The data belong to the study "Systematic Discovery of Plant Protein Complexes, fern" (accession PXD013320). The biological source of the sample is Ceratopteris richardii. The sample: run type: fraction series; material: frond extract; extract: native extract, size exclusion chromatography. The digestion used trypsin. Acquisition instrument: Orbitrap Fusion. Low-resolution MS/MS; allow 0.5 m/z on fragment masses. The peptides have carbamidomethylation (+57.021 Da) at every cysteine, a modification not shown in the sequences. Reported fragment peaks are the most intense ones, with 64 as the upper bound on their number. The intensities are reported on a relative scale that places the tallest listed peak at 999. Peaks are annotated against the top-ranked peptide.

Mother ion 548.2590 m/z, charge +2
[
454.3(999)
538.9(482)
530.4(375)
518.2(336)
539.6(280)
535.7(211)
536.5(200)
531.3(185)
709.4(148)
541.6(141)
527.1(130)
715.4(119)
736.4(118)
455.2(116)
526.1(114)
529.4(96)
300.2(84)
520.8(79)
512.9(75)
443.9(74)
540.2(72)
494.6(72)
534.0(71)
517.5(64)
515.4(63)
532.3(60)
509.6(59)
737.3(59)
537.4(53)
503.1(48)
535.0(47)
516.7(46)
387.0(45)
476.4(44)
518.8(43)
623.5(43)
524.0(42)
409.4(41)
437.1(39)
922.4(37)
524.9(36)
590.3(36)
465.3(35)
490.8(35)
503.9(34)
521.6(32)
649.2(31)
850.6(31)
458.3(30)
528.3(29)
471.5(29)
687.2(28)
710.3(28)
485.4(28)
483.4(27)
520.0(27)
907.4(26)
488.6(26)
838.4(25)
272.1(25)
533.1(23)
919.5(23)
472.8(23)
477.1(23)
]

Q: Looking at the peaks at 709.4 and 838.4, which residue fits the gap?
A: Subtraction gives 129.0, which matches the residue mass of glutamate (E) (129.0).

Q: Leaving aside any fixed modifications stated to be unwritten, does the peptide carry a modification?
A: No, none to report.

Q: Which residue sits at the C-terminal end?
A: Residue: arginine (R).

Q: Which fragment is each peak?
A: 409.4 = y3 | 709.4 = y7 | 838.4 = y8 | 387.0 = b4 | 687.2 = b8 | 527.1 = b6-H2O | 538.9 = parent-H2O++ | 710.3 = y7 isotope

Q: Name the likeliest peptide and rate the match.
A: ADAEGTAAYAR (prob. 0.95)